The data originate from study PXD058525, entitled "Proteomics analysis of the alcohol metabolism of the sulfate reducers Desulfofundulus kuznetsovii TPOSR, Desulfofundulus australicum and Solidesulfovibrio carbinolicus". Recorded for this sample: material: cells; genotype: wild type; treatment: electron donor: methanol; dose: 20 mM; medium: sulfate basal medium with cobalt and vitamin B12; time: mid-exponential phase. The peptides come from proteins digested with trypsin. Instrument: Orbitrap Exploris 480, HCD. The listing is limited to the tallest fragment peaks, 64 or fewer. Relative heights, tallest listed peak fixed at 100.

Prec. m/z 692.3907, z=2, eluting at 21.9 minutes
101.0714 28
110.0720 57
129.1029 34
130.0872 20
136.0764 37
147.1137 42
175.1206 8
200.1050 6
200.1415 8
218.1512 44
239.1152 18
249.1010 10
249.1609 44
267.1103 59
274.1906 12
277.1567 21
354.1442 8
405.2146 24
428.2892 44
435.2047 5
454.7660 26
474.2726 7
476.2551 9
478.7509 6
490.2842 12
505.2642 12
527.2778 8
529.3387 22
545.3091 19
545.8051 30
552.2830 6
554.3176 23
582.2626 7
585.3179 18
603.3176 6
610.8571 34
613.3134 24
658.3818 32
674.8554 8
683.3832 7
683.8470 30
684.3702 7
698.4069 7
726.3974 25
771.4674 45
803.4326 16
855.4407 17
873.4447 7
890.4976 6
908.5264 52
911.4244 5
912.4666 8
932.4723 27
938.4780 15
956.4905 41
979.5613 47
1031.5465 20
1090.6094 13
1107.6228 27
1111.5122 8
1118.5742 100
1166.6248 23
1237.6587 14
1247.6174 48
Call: YLQAHIETPLAK
Match probability: 99%
PTMs: none
Monoisotopic mass: 1382.7558 Da
Precursor error: +8.0 ppm
Matched intensity: 68%
Bonds covered: 11 of 11
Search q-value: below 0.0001
Protein match: Chaperone protein ClpB (clpB, A0A4P6HKD8)
Location: 830-841
Order taken from the database: none
Interpreted peaks: 101.0714 is imm Q; 110.0720 is imm H; 129.1029 is y1-H2O; 130.0872 is y1-NH3; 136.0764 is imm Y; 147.1137 is y1; 200.1050 is QA internal; 200.1415 is y2-H2O; 218.1512 is y2; 249.1609 is a2; 277.1567 is b2; 405.2146 is b3; 428.2892 is y4; 454.7660 is y8++; 476.2551 is b4; 478.7509 is b8++; 490.2842 is y9++; 527.2778 is b9++; 529.3387 is y5; 545.3091 is y10-H2O++; 545.8051 is y10-NH3++; 554.3176 is y10++; 585.3179 is a5; 610.8571 is y11++; 613.3134 is b5; 658.3818 is y6; 683.3832 is parent-H2O++; 698.4069 is a6; 726.3974 is b6; 771.4674 is y7; 855.4407 is b7; 908.5264 is y8; 938.4780 is b8-H2O; 956.4905 is b8; 979.5613 is y9; 1107.6228 is y10; 1166.6248 is b10; 1237.6587 is b11
Further peaks fit a co-eluting peptide: HESVESLEAEVR, charge 2, m/z 692.84; its peaks: 175.1206 is y1; 267.1103 is b2; 274.1906 is y2; 354.1442 is b3; 474.2726 is y4; 603.3176 is y5; 803.4326 is y7; 932.4723 is y8; 1031.5465 is y9; 1118.5742 is y10; 1247.6174 is y11